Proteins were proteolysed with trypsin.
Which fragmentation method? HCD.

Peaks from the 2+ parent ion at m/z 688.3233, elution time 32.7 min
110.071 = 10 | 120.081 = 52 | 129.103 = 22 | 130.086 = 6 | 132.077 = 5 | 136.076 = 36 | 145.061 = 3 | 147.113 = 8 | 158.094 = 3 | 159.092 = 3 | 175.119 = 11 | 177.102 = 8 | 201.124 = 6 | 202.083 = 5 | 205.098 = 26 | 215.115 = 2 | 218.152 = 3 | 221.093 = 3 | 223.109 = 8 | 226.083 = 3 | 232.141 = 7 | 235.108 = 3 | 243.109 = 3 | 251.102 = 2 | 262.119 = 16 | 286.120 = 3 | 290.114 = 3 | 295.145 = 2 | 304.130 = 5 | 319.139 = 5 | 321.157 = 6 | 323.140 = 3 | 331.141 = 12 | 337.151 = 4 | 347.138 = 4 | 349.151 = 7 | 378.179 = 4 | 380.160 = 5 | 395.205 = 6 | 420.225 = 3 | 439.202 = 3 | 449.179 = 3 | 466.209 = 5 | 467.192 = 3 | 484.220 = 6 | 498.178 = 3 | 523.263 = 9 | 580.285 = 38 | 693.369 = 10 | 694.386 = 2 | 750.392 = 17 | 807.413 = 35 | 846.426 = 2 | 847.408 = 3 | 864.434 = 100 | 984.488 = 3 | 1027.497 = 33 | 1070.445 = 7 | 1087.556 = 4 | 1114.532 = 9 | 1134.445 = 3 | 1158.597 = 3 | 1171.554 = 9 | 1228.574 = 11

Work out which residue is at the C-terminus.
Arginine (R)

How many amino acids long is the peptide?
Number of residues: 15.

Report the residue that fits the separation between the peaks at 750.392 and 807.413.
The spacing comes out at 57.021. That corresponds to glycine (G), residue mass 57.021.

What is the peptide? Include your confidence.
FGGSYGGGLGGAYGR
Certainty: 0.99
Lower-ranked matches: n/a

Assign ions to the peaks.
120.081: imm. F, 136.076: imm. Y, 145.061: int. GS, 158.094: y1-NH3, 175.119: y1, 177.102: a2, 202.083: int. GGS, 205.098: b2, 215.115: y2-NH3, 221.093: int. YG, 223.109: int. SY-CO, 232.141: y2, 235.108: int. AY, 251.102: int. SY, 262.119: b3, 321.157: a4, 331.141: b4-H2O, 349.151: b4, 378.179: y3-NH3, 395.205: y3, 523.263: y5, 580.285: y6, 693.369: y7, 750.392: y8, 807.413: y9, 847.408: y10-NH3, 864.434: y10, 1027.497: y11, 1114.532: y12, 1171.554: y13, 1228.574: y14

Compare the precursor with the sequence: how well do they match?
The error is +0.3 ppm, given a calculated m/z of 688.3231.

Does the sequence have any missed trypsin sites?
No missed sites.